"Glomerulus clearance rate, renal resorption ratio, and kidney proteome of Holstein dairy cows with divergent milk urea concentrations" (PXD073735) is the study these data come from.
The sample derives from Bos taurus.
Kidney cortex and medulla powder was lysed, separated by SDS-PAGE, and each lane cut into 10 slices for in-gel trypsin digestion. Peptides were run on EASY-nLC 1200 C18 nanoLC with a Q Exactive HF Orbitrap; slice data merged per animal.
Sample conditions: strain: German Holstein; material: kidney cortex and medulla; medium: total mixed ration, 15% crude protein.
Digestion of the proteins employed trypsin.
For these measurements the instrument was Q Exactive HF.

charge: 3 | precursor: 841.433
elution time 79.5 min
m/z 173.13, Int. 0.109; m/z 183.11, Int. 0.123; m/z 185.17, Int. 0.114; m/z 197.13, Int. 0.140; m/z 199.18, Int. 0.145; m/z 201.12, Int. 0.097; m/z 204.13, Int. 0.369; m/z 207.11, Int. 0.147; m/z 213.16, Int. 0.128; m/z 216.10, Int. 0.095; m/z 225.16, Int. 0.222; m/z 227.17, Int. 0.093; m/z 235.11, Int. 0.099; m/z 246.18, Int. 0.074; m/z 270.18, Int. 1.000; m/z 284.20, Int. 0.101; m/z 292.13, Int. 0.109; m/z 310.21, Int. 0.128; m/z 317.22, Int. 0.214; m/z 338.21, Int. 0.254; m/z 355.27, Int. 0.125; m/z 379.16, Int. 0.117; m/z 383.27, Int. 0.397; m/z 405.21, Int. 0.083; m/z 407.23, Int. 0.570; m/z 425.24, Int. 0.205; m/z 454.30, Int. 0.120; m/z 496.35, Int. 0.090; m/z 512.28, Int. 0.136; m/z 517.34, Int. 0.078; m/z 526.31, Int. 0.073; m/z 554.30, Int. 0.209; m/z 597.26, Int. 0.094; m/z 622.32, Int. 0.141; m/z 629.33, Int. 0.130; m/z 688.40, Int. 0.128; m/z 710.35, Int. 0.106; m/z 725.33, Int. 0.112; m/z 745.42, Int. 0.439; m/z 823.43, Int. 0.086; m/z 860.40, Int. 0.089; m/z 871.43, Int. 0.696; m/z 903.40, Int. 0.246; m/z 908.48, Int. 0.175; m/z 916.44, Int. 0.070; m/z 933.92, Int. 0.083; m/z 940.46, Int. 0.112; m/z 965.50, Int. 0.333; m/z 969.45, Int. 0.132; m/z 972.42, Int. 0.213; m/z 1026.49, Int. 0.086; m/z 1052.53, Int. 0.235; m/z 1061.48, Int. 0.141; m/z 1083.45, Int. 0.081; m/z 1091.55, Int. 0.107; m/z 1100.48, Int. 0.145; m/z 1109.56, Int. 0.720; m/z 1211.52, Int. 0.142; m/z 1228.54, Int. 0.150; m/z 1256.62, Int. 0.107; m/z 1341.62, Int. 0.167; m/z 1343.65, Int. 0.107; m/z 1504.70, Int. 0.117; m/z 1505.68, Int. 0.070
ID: no confident match
Precursor neutral mass: 2521.277 Da